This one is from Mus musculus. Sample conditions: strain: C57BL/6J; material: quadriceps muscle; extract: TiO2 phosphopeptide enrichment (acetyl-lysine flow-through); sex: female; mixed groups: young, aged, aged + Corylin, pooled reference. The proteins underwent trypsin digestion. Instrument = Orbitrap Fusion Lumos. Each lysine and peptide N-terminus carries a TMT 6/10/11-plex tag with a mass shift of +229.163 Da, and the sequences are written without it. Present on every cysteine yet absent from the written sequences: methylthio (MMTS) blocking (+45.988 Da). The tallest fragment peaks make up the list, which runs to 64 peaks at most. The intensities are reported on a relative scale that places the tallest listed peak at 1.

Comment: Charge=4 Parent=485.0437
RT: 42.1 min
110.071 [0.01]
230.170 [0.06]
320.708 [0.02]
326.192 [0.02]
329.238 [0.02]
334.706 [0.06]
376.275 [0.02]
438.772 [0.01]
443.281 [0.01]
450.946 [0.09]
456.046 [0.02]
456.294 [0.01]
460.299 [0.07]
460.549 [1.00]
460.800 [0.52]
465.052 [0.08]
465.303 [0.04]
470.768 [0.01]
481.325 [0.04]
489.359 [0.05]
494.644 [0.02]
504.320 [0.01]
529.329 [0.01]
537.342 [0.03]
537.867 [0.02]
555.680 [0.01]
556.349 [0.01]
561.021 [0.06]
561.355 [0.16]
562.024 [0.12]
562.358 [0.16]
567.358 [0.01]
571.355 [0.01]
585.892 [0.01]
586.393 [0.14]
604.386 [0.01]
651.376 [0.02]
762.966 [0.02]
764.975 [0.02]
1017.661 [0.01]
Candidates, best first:
  VNS[Phospho]RPIKDLK (0.99)
Modifications: phosphorylation on S3 | Chemical formula: C75[13C]12H153N19[15N]3O24P | Precursor error: -1.2 ppm | Intensity explained: 64% | Cleavages seen: 8 of 9 | Species: Mus musculus | Residues the ladder does not order: S3-R4
Identified fragments: whole tag = 230.170, b1 = 329.238, b4-H3PO4++ = 334.706, y1 = 376.275, b2 = 443.281, p-H3PO4++++ = 460.549, p-H3PO4++++ isotope = 460.800, y4++ = 481.325, y2 = 489.359, y5++ = 537.867, y6++ = 586.393, y3 = 604.386